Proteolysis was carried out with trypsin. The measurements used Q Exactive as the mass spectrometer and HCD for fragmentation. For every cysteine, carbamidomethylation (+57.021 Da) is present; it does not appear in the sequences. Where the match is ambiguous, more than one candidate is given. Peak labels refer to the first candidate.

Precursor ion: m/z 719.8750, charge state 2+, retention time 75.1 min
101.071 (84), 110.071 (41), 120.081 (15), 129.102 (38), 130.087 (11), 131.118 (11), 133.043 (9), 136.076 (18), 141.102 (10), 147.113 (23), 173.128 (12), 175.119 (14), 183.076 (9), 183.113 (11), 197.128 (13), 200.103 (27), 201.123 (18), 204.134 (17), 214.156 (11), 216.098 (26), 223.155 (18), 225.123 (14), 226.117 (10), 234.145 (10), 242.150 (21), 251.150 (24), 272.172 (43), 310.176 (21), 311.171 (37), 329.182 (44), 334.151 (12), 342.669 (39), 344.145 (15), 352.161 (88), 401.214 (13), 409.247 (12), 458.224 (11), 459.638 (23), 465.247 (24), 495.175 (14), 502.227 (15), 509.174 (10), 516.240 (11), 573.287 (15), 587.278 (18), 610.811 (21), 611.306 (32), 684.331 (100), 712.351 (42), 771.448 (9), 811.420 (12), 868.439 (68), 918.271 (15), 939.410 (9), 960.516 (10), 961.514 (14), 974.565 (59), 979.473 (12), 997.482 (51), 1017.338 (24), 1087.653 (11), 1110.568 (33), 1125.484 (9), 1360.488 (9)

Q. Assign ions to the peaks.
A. imm(Q) at 101.071, y1-H2O at 129.102, y1-NH3 at 130.087, imm(Y) at 136.076, y1 at 147.113, a2 at 173.128, b2-H2O at 183.113, b2 at 201.123, y2 at 310.176, b3-H2O at 311.171, b3 at 329.182, y3 at 409.247, int SQLE at 458.224, y11-H2O^2 at 610.811, y5 at 611.306, y6 at 712.351, y7 at 811.420, y8 at 868.439, y9-H2O at 979.473, y9 at 997.482, y10 at 1110.568

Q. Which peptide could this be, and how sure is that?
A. LSQLEGVTSDVYK (prob. 99%)
Probable second peptide in the scan: CECSHEDVLDDLPADEPR, 3+, precursor 719.63. Ions: y1 at 175.119, y2 at 272.172, y3 at 401.214, y4 at 516.240, y5 at 587.278, y6 at 684.331, b7 at 918.271, b8 at 1017.338